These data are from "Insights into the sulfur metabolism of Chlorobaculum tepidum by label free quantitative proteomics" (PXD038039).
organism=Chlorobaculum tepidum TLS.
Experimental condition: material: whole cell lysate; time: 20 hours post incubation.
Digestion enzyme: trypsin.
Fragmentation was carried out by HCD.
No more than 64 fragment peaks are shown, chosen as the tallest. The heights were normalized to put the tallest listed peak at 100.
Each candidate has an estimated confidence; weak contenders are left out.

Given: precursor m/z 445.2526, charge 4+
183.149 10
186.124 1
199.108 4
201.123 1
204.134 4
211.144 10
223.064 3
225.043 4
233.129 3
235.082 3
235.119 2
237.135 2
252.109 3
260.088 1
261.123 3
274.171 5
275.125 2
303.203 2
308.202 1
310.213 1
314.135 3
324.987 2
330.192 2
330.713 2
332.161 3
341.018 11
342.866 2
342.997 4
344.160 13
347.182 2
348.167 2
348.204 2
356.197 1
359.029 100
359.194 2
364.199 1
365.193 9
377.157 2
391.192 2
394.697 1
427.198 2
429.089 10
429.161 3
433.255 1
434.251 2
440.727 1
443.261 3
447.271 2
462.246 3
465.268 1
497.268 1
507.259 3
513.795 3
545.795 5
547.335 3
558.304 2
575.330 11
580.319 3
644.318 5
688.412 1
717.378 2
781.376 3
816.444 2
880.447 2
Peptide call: LNHPLIPLVHHGM[Oxidation]VGK, probability 0.99
Mods: oxidation on M13
Matched intensity: 28%
Cleavages seen: 12 of 15
Protein's organism: Chlorobaculum tepidum
Observed mass: 1776.981 Da
Specificity: one end was not made by the enzyme
Residues the ladder does not order: L1-H3, G12-M13
Annotated peaks:
186.124	y2-H2O+
204.134	y2+
303.203	y3+
310.213	internal PLV
347.182	b3-H2O+
348.167	b3-NH3+
348.204	internal HPL
359.194	y7-CH4SO++
364.199	y10+++
365.193	b3+
391.192	y7++
434.251	a4+
440.727	y8++
443.261	y5-CH4SO+
447.271	internal PLVH
462.246	b4+
465.268	y9-CH4SO++
497.268	y9++
507.259	y5+
513.795	y10-CH4SO++
545.795	y10++
547.335	a5+
558.304	b5-NH3+
575.330	b5+
580.319	y6-CH4SO+
644.318	y6+
688.412	b6+
717.378	y7-CH4SO+
781.376	y7+
816.444	b15++
880.447	y8+